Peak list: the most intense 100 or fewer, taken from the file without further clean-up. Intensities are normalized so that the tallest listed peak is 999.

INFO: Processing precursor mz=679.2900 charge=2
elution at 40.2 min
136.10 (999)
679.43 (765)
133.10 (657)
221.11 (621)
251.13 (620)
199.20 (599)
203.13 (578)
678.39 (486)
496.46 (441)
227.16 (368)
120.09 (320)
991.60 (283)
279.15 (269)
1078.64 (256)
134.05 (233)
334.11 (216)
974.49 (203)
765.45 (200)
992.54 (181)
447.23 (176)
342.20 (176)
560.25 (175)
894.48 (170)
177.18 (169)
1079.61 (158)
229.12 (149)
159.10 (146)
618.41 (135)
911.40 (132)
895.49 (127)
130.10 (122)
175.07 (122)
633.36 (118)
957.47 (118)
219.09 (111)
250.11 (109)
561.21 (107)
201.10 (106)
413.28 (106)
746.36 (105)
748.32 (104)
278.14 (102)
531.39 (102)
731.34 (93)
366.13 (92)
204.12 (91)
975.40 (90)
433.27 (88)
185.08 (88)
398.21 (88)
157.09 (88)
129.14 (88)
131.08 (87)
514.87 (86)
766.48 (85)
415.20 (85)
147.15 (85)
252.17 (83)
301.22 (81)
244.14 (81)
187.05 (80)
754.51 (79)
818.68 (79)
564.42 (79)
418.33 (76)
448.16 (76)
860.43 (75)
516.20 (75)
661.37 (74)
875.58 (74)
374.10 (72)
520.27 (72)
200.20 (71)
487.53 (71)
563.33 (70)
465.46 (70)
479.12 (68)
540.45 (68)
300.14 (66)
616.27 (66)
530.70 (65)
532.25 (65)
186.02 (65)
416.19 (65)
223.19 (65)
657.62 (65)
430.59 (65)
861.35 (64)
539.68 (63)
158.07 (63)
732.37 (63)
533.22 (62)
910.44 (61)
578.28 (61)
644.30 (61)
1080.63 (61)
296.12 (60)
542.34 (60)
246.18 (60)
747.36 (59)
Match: LLDAM[+15.9949]WNNYSD
Match confidence: secure
Next best: none found
Chemical formula: C59H84N14O21S | Calculated monoisotopic mass: 1356.5656 Da | Precursor error: -0.1 ppm | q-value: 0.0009 | Organism: Ruminiclostridium cellulolyticum
Labelled peaks: 134.05 is y1, 221.11 is y2, 227.16 is b2, 342.20 is b3, 413.28 is b4, 560.25 is b5, 746.36 is b6, 860.43 is b7, 974.49 is b8, 366.13 is y3-H2O, 542.34 is b5-H2O, 957.47 is b8-NH3, 199.20 is a2, 136.10 is imm Y, 159.10 is imm W, 747.36 is b6 M+1, 975.40 is b8 M+1

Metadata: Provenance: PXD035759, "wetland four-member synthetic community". The sample: organism: Ruminiclostridium cellulolyticum + Desulfovibrio vulgaris + Methanospirillum hungatei + Methanosaeta concilii; strain: H10 + Hildenborough + JF-1 + GP6; material: cells (quad-culture cell pellet); medium: modified VM medium with 10 g/L cellulose. The proteins were cleaved with trypsin. Mass spectrometer LTQ Orbitrap Elite, fragmentation HCD. Fragment m/z values are accurate only to about 0.5.